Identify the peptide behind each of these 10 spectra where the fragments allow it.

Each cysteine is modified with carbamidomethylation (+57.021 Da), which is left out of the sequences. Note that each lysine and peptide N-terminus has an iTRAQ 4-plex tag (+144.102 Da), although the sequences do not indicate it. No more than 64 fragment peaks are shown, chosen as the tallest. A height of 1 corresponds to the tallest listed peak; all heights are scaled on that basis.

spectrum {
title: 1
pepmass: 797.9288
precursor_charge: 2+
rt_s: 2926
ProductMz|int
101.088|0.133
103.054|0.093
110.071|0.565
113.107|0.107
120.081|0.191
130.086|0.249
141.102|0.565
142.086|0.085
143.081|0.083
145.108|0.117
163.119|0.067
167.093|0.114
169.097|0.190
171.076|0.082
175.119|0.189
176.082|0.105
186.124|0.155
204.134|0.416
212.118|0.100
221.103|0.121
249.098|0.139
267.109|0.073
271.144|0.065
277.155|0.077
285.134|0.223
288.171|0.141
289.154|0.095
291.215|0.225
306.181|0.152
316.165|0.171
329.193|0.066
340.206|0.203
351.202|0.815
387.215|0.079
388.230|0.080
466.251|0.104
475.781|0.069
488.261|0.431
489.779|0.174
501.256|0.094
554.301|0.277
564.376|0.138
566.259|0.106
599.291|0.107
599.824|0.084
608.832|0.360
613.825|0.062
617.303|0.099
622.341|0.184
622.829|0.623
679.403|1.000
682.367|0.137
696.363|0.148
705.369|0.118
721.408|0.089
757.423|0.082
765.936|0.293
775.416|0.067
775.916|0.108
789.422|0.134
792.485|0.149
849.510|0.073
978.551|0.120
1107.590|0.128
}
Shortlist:
* AGNNM(+15.99)LLVGVHGPR: 90%
Modifications: oxidation on M5 | Precursor mass error: -6.3 ppm | Bonds covered: 7 of 13 | Source protein: Filamin-A (FLNA, P21333) | Order taken from the database: A1-N3, M5-L7, G9-V10, G12-P13
Peak identities: 110.071 = H immonium, 145.108 = whole tag, 175.119 = y1, 329.193 = y3, 387.215 = b3, 466.251 = y4, 501.256 = b4, 622.341 = y6, 721.408 = y7, 765.936 = precursor-CH4SO++, 789.422 = precursor-NH3++

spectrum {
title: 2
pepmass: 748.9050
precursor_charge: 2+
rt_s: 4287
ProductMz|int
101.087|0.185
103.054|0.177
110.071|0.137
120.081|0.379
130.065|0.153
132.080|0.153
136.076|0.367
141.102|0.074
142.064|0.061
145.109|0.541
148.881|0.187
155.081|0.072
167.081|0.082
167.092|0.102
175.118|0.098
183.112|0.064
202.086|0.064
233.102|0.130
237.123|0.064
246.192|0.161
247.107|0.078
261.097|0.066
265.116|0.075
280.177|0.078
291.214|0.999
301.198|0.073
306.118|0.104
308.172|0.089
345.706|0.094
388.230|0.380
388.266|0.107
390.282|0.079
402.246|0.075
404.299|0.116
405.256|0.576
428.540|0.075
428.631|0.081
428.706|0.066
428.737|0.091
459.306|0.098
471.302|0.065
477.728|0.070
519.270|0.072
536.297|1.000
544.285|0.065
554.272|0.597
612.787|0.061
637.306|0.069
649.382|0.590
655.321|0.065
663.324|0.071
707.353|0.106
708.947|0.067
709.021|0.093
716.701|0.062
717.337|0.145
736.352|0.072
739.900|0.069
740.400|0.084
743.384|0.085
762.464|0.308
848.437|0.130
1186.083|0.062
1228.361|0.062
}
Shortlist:
* YYTYLIMNK: 99%
Modifications: only the fixed ones | Precursor mass error: -2.3 ppm | Bonds covered: 6 of 8 | Source protein: Complement C3 (C3, P01024) | Order taken from the database: Y2-Y4
Peak identities: 136.076 = Y immonium, 145.109 = whole tag, 237.123 = int(YT-CO), 247.107 = int(YT-H2O), 265.116 = int(YT), 280.177 = a1, 291.214 = y1, 308.172 = b1, 388.230 = y2-NH3, 405.256 = y2, 519.270 = y3-NH3, 536.297 = y3, 544.285 = a3, 554.272 = b3-H2O, 649.382 = y4, 717.337 = b4-H2O, 739.900 = precursor-H2O++, 740.400 = precursor-H2O++ iso1, 762.464 = y5, 848.437 = b5

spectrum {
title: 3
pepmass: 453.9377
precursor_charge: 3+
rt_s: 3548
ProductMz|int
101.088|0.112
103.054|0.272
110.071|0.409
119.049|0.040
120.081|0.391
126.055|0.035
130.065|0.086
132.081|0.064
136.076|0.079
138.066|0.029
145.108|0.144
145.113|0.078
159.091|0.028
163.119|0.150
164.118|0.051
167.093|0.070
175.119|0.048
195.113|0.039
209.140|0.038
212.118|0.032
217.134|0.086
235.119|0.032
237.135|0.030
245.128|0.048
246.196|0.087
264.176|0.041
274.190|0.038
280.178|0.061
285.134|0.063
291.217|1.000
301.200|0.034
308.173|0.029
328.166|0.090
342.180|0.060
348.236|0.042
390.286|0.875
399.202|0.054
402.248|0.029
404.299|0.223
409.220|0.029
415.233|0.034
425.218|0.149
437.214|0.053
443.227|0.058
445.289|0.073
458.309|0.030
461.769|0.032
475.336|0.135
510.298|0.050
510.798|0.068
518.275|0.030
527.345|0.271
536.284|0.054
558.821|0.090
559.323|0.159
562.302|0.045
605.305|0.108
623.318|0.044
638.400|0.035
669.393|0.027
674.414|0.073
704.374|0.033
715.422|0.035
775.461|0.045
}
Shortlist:
* VPPFTFHVK: 99%
Modifications: only the fixed ones | Precursor mass error: -3.1 ppm | Bonds covered: 8 of 8 | Source protein: Caveolae-associated protein 1 (CAVIN1, Q6NZI2) | Order taken from the database: none
Peak identities: 110.071 = H immonium, 120.081 = F immonium, 195.113 = int(PP), 209.140 = int(HV-CO), 217.134 = int(PF-CO), 237.135 = int(HV), 245.128 = int(PF), 264.176 = y3++, 274.190 = y1-NH3, 285.134 = int(FH), 291.217 = y1, 390.286 = y2, 461.769 = y6++, 510.298 = y7++, 527.345 = y3, 558.821 = y8++, 674.414 = y4, 775.461 = y5

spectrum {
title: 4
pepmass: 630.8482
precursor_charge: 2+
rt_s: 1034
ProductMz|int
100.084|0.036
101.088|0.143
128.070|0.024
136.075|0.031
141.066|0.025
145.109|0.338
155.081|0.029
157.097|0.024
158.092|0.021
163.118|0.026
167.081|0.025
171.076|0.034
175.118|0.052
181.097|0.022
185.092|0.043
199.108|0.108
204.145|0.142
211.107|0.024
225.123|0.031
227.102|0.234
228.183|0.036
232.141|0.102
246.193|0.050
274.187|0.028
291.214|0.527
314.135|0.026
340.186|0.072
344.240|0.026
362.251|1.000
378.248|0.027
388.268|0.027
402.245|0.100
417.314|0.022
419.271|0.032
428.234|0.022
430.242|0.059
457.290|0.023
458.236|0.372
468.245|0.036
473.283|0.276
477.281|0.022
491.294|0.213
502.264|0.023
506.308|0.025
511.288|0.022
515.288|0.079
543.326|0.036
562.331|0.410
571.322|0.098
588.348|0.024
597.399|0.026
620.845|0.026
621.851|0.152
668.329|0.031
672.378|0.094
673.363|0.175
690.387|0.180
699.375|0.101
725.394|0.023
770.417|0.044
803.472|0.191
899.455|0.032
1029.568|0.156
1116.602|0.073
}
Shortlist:
* SPELQAEAK: 90%
Modifications: only the fixed ones | Precursor mass error: -11.6 ppm | Bonds covered: 7 of 8 | Source protein: Apolipoprotein A-II (APOA2, P02652) | Order taken from the database: P2-E3
Peak identities: 145.109 = whole tag, 199.108 = int(PE-CO), 204.145 = a1, 227.102 = int(PE), 232.141 = b1, 274.187 = y1-NH3, 291.214 = y1, 340.186 = int(PEL), 344.240 = y2-H2O, 362.251 = y2, 430.242 = a3, 458.236 = b3, 468.245 = int(PELQ), 473.283 = y3-H2O, 491.294 = y3, 515.288 = y8++, 543.326 = a4, 562.331 = y4, 571.322 = b4, 621.851 = precursor-H2O++, 668.329 = int(PELQAE), 672.378 = y5-H2O, 673.363 = y5-NH3, 690.387 = y5, 699.375 = b5, 770.417 = b6, 803.472 = y6, 899.455 = b7, 1029.568 = y8

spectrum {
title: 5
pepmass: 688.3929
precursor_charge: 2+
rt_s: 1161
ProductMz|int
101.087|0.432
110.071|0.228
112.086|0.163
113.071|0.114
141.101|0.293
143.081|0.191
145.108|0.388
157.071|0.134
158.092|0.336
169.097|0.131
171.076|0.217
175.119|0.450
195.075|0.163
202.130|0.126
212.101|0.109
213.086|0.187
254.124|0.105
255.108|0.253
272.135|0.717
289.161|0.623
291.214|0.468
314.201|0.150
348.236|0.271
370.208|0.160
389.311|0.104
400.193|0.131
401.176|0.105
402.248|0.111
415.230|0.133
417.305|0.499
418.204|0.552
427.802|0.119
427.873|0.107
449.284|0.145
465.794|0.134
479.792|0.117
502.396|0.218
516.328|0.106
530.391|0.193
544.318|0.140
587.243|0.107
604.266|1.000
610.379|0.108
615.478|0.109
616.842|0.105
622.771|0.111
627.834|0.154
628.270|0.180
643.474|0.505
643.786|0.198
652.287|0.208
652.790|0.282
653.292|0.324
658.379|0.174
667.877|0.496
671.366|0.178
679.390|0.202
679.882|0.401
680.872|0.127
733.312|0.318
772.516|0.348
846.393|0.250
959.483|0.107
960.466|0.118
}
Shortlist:
* KLLEGEENR: 99%
Modifications: only the fixed ones | Precursor mass error: +0.1 ppm | Bonds covered: 7 of 8 | Source protein: Glial fibrillary acidic protein (GFAP, P14136) | Order taken from the database: G5-E6
Peak identities: 112.086 = R-NH3 immonium, 145.108 = whole tag, 158.092 = y1-NH3, 175.119 = y1, 272.135 = y2-NH3, 289.161 = y2, 389.311 = a1, 400.193 = y3-H2O, 401.176 = y3-NH3, 417.305 = b1, 418.204 = y3, 479.792 = b6++, 502.396 = a2, 530.391 = b2, 544.318 = b7++, 587.243 = y5-NH3, 604.266 = y5, 615.478 = a3, 643.474 = b3, 679.390 = precursor-H2O++, 679.882 = precursor-NH3++, 733.312 = y6, 772.516 = b4, 846.393 = y7, 959.483 = y8

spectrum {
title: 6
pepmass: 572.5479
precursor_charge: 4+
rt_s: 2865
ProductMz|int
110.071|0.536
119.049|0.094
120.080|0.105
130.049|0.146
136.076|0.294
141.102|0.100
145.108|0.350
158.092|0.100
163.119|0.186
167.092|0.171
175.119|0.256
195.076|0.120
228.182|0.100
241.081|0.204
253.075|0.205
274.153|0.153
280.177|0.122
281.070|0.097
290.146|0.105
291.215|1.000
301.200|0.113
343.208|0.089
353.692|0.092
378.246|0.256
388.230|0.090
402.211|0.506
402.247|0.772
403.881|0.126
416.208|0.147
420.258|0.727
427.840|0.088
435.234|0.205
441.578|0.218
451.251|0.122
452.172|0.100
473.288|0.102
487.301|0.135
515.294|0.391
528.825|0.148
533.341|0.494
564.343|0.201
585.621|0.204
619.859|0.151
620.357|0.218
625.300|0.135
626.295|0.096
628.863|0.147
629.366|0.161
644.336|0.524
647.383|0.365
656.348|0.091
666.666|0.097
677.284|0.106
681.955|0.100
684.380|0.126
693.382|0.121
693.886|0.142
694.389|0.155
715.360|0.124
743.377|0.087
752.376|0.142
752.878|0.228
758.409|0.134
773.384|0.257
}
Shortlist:
* EQLEEEEEAKHNLEK: 99%
Modifications: only the fixed ones | Precursor mass error: -3.5 ppm | Bonds covered: 14 of 14 | Source protein: Myosin-9 (MYH9, P35579) | Order taken from the database: none
Peak identities: 110.071 = H immonium, 145.108 = whole tag, 274.153 = b1, 291.215 = y1, 402.211 = b2, 402.247 = y2-H2O, 420.258 = y2, 473.288 = int(EAK), 487.301 = a3, 515.294 = b3, 528.825 = y6++, 533.341 = y3, 564.343 = y7++, 585.621 = b12+++, 619.859 = y8-H2O++, 620.357 = y8-NH3++, 628.863 = y8++, 629.366 = y8++ iso1, 644.336 = b4, 647.383 = y4, 684.380 = y9-H2O++, 693.382 = y9++, 693.886 = y9++ iso1, 694.389 = y9++ iso2, 752.376 = b10++, 752.878 = b10++ iso1, 773.384 = b5

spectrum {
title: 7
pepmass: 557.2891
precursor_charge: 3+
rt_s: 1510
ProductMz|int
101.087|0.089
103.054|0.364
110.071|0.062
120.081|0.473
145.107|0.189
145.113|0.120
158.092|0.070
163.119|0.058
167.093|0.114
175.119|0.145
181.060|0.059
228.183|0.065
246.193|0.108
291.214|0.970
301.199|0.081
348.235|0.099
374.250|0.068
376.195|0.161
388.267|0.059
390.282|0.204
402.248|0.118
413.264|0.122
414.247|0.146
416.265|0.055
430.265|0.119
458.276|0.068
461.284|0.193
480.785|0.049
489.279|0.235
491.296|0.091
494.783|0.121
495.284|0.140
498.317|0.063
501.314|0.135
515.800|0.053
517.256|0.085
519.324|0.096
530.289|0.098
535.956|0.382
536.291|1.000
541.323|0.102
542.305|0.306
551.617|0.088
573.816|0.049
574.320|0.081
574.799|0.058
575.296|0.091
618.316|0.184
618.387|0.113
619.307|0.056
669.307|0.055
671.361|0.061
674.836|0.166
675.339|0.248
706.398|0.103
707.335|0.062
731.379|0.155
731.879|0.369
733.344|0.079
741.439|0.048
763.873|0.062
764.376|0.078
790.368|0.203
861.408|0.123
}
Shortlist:
* LAEKEETGM(+15.99)AMR: 55%
* LAEKEETGMAM(+15.99)R: 35%
Source protein: Protein-glutamine gamma-glutamyltransferase 2 (TGM2, P21980)
Peak identities, taking the likeliest candidate: 158.092 = y1-NH3, 175.119 = y1, 430.265 = b5++, 458.276 = b3, 494.783 = b6++, 495.284 = b6++ iso1, 517.256 = y5-CH4SO, 535.956 = precursor-CH4SO+++, 536.291 = b7-H2O++, 551.617 = precursor-NH3+++, 573.816 = b8++

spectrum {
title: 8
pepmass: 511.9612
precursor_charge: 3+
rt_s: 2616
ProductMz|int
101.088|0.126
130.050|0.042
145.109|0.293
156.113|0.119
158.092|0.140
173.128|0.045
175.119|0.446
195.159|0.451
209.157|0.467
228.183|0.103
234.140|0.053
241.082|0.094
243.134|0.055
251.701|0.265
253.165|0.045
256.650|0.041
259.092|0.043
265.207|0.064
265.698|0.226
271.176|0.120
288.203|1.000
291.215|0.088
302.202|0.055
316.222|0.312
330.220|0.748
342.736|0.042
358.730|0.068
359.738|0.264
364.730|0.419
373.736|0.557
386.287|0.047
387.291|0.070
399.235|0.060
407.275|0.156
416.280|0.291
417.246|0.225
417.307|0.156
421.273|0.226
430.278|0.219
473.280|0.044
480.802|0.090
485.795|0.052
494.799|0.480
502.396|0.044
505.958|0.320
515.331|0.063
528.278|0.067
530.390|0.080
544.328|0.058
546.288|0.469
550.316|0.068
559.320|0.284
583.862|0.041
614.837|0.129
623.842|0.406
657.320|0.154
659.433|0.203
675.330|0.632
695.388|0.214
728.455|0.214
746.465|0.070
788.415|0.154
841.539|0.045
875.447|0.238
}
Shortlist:
* KIESLEEEIR: 99%
Modifications: only the fixed ones | Precursor mass error: -2.3 ppm | Bonds covered: 9 of 9 | Source protein: Glial fibrillary acidic protein (GFAP, P14136) | Order taken from the database: none
Peak identities: 145.109 = whole tag, 158.092 = y1-NH3, 175.119 = y1, 209.157 = b1++, 241.082 = int(EE-H2O), 243.134 = int(IE), 259.092 = int(EE), 265.698 = b2++, 271.176 = y2-NH3, 288.203 = y2, 330.220 = b3++, 364.730 = b4-H2O++, 373.736 = b4++, 399.235 = y3-H2O, 417.246 = y3, 417.307 = b1, 421.273 = b5-H2O++, 430.278 = b5++, 485.795 = b6-H2O++, 494.799 = b6++, 502.396 = a2, 505.958 = precursor-H2O+++, 528.278 = y4-H2O, 530.390 = b2, 546.288 = y4, 550.316 = b7-H2O++, 559.320 = b7++, 614.837 = b8-H2O++, 623.842 = b8++, 657.320 = y5-H2O, 659.433 = b3, 675.330 = y5, 728.455 = b4-H2O, 746.465 = b4, 788.415 = y6, 841.539 = b5-H2O, 875.447 = y7

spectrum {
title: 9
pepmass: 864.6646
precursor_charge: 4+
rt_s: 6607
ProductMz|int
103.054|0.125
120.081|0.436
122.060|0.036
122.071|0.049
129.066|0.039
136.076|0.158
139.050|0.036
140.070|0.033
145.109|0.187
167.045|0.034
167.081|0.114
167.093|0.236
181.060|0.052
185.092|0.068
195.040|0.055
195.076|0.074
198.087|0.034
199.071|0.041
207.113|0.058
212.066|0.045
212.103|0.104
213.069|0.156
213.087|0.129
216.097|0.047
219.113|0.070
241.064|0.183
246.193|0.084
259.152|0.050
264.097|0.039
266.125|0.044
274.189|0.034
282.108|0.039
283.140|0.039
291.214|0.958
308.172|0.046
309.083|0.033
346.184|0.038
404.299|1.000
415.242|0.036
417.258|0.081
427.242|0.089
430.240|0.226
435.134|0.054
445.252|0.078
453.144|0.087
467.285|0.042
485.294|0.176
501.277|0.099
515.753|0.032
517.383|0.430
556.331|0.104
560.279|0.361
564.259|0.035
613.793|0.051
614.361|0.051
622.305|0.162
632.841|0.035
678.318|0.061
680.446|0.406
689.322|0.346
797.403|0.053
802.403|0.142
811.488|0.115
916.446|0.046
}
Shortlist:
* NSVDELNNNVEAVSQTSSSSFQYMYLLK: 90%
Modifications: only the fixed ones | Precursor mass error: -14.8 ppm | Bonds covered: 12 of 27 | Source protein: Fibrinogen beta chain (FGB, P02675) | Order taken from the database: N8-Y23
Peak identities: 120.081 = F immonium, 136.076 = Y immonium, 145.109 = whole tag, 198.087 = int(SQ-H2O), 216.097 = int(SQ), 259.152 = b1, 274.189 = y1-NH3, 291.214 = y1, 346.184 = b2, 404.299 = y2, 417.258 = a3, 427.242 = b3-H2O, 445.252 = b3, 517.383 = y3, 560.279 = b4, 680.446 = y4, 689.322 = b5, 802.403 = b6, 811.488 = y5, 916.446 = b7

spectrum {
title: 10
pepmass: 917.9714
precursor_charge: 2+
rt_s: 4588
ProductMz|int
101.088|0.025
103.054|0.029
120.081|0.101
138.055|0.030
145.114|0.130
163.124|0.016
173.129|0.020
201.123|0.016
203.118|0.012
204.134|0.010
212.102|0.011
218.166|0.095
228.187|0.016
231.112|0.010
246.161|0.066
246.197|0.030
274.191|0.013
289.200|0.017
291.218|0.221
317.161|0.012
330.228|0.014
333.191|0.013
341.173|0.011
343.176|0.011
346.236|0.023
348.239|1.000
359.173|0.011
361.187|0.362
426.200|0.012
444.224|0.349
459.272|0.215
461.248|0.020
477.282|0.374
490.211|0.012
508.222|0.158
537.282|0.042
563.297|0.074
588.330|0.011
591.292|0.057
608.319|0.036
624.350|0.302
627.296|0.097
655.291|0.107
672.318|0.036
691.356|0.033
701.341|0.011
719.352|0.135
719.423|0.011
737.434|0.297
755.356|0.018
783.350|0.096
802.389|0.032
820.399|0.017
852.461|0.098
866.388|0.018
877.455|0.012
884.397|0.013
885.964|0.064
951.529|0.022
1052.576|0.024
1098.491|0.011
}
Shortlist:
* TDM(+15.99)FQTVDLFEGK: 90%
Modifications: oxidation on M3 | Precursor mass error: +12.0 ppm | Bonds covered: 12 of 12 | Source protein: Transgelin (TAGLN, Q01995) | Order taken from the database: none
Peak identities: 120.081 = F immonium, 173.129 = int(TV-CO), 201.123 = int(TV), 218.166 = a1, 246.161 = b1, 274.191 = y1-NH3, 291.218 = y1, 330.228 = y2-H2O, 333.191 = a2, 343.176 = b2-H2O, 348.239 = y2, 361.187 = b2, 444.224 = b3-CH4SO, 459.272 = y3-H2O, 477.282 = y3, 490.211 = b3-H2O, 508.222 = b3, 591.292 = b4-CH4SO, 624.350 = y4, 627.296 = a4, 655.291 = b4, 719.352 = b5-CH4SO, 719.423 = y5-H2O, 737.434 = y5, 755.356 = a5, 783.350 = b5, 820.399 = b6-CH4SO, 852.461 = y6, 866.388 = b6-H2O, 884.397 = b6, 885.964 = precursor-CH4SO++, 951.529 = y7, 1052.576 = y8, 1098.491 = b8

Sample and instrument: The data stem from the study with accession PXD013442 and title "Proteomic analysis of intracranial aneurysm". The sample was prepared from Homo sapiens. Experimental condition: material: brain vessel tissue; groups in itraq mix: control and three intracranial aneurysm subgroups (pooled). Peptides were generated by digestion with trypsin. Instrument and fragmentation method: LTQ Orbitrap, HCD.